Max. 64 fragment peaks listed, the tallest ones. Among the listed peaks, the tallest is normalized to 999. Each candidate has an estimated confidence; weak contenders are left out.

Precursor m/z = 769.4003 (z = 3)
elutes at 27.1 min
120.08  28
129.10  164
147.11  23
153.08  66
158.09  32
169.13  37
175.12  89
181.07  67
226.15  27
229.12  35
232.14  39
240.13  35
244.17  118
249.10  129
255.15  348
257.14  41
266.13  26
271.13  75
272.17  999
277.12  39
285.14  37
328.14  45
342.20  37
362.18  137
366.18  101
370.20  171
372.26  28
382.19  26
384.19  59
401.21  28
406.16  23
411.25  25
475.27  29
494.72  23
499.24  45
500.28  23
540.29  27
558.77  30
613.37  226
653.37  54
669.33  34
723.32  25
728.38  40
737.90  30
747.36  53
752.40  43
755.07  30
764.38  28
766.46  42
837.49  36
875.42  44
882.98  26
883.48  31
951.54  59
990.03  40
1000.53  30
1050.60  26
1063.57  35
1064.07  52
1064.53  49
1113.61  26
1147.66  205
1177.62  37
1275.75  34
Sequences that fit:
- [+43.0058]-HFVDSHHQKPVNAIIEHVR: 99%
Modified residues: carbamylation on the N-terminus | Chemical formula: C102H156N34O28 | Calculated monoisotopic mass: 2305.1828 Da | Error: -1.6 ppm | Share of listed intensity explained: 25% | From protein: Staphylococcal nuclease domain-containing protein 1 (SND1, Q7KZF4) | Taxon: Homo sapiens | Observed mass: 2305.179 Da
Labelled peaks:
120.08  28 "Imm-F"
129.10  164 "?"
147.11  23 "?"
153.08  66 "a(1)"
158.09  32 "y(1)-NH3"
169.13  37 "?"
175.12  89 "y(1)"
181.07  67 "b(1)"
226.15  27 "?"
229.12  35 "?"
232.14  39 "?"
240.13  35 "?"
244.17  118 "?"
249.10  129 "?"
255.15  348 "?"
257.14  41 "?"
266.13  26 "?"
271.13  75 "?"
272.17  999 "?"
277.12  39 "?"
285.14  37 "?"
328.14  45 "b(2)"
342.20  37 "?"
362.18  137 "?"
366.18  101 "int(EHV)"
370.20  171 "?"
372.26  28 "?"
382.19  26 "?"
384.19  59 "?"
401.21  28 "?"
406.16  23 "?"
411.25  25 "y(3)"
475.27  29 "?"
494.72  23 "?"
499.24  45 "?"
500.28  23 "?"
540.29  27 "y(4)"
558.77  30 "?"
613.37  226 "?"
653.37  54 "y(5)"
669.33  34 "b(11)-H2O++"
723.32  25 "?"
728.38  40 "?"
737.90  30 "?"
747.36  53 "?"
752.40  43 "?"
755.07  30 "?"
764.38  28 "?"
766.46  42 "y(6)"
837.49  36 "y(7)"
875.42  44 "?"
882.98  26 "y(15)++"
883.48  31 "y(15)++ M+1"
951.54  59 "y(8)"
990.03  40 "y(17)++"
1000.53  30 "?"
1050.60  26 "y(9)"
1063.57  35 "y(18)++"
1064.07  52 "y(18)++ M+1"
1064.53  49 "?"
1113.61  26 "?"
1147.66  205 "y(10)"
1177.62  37 "?"
1275.75  34 "y(11)"

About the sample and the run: Sample origin: Homo sapiens. Conditions of this sample: clinical group: histologically normal; time: adult; material: natural killer cells; extract: basic reversed-phase peptide fractionation; method: basic reversed-phase fractionation, LTQ Orbitrap Elite; fraction: 03. Enzyme: trypsin. MS/MS fragmentation: HCD.